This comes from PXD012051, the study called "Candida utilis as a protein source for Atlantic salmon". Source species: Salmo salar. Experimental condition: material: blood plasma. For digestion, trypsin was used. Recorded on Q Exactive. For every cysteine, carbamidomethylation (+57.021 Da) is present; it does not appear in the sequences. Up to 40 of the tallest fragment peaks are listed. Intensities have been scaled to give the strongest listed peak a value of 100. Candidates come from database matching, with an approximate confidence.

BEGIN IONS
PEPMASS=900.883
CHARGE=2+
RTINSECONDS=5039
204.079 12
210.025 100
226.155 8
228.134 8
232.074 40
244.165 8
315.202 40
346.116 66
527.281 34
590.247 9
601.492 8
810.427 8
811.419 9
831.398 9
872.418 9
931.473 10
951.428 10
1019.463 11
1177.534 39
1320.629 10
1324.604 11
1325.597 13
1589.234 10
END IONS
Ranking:
1. CANMFGTFEDTPDPAK - good, 90%
Peptide ends: one end was not made by the enzyme
Assignments: a2 at 204.08; b2 at 232.07; y3 at 315.20; b3 at 346.12; y5 at 527.28; y9 at 1019.46; y11 at 1177.53; y12 at 1324.60; y12 13C at 1325.60